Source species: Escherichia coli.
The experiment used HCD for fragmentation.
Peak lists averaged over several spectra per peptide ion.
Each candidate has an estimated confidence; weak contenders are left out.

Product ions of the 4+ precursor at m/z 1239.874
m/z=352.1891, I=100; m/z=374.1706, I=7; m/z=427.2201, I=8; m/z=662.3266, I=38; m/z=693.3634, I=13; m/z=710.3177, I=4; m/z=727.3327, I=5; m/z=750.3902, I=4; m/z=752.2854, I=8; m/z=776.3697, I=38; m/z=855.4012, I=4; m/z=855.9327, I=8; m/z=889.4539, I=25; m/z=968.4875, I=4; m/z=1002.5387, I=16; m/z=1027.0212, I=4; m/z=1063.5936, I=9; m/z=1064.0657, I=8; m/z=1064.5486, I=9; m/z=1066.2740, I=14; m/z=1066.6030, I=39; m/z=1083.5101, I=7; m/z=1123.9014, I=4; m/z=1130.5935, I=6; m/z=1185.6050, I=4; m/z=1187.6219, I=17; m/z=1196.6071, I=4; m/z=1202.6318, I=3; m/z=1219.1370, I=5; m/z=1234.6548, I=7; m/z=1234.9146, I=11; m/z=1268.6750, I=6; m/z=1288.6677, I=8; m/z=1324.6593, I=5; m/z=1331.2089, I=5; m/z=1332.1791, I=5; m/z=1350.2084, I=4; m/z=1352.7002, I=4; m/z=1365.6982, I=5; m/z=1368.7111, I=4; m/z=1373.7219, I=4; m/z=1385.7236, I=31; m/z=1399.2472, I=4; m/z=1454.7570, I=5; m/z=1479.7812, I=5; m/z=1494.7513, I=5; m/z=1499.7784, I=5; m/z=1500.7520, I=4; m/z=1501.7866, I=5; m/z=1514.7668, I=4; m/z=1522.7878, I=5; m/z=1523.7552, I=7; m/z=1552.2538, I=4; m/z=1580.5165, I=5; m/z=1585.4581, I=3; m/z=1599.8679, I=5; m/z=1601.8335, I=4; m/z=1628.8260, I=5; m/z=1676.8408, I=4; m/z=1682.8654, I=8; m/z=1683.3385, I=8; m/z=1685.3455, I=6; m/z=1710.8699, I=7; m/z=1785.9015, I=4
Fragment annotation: 427.2201 = internal PTLD, 662.3266 = y5, 693.3634 = y12^2+, 776.3697 = y6, 889.4539 = y7, 1002.5387 = y8, 1130.5935 = y9, 1187.6219 = y10, 1196.6071 = b22-18^2+, 1288.6677 = y11, 1385.7236 = y12, 1499.7784 = b27^2+, 1500.7520 = y13
Ranking:
1. TVPTLDN(deam)WQLDLQGISDKLDGVKVVYVC(cam)SPNN(deam)PTGQLINPQDFR	35%
2. TVPTLDN(deam)WQLDLQGISDKLDGVKVVYVC(cam)SPN(deam)NPTGQLINPQDFR	25%
3. TVPTLDNWQLDLQGISDKLDGVKVVYVC(cam)SPN(deam)N(deam)PTGQLINPQDFR	20%
Positional isomers that this scan does not fully resolve.
From protein: Histidinol-phosphate aminotransferase (hisC, P06986)
Position in protein: 126-169